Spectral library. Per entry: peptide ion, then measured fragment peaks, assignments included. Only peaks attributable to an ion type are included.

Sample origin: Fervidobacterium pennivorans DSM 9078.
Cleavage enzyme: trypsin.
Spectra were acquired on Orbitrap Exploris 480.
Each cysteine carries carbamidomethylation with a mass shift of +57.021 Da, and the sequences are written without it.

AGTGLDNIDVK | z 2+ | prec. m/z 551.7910
129.102 / 37 <y1-H2O>
147.113 / 59 <y1>
246.181 / 100 <y2>
361.204 / 44 <y3>
588.339 / 42 <y5>
703.359 / 80 <y6>
816.453 / 28 <y7>
873.469 / 72 <y8>
Confidence: 99%

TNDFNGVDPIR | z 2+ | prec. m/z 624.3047
120.081 / 17 <imm F>
175.119 / 14 <y1>
188.103 / 7 <a2>
216.099 / 26 <b2>
314.098 / 14 <b3-NH3>
331.124 / 40 <b3>
385.255 / 100 <y3>
500.282 / 21 <y4>
656.376 / 37 <y6>
753.384 / 10 <y7-NH3>
770.415 / 54 <y7>
917.484 / 25 <y8>
1032.514 / 32 <y9>
Confidence: 99%

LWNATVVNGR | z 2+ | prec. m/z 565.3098
159.091 / 10 <imm W>
272.176 / 37 <a2>
300.170 / 22 <b2>
301.127 / 9 <internal WN>
445.248 / 13 <y4>
544.316 / 16 <y5>
645.366 / 33 <y6>
716.406 / 25 <y7>
813.419 / 10 <y8-NH3>
830.448 / 100 <y8>
Confidence: 99%

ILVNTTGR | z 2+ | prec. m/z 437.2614
175.120 / 6 <y1>
185.164 / 7 <internal LV-CO>
199.181 / 69 <a2>
213.160 / 4 <internal LV>
227.176 / 39 <b2>
434.234 / 13 <y4>
530.269 / 4 <y5-H2O>
531.256 / 10 <y5-NH3>
548.280 / 47 <y5>
630.320 / 5 <y6-NH3>
647.347 / 100 <y6>
760.432 / 21 <y7>
Confidence: 99%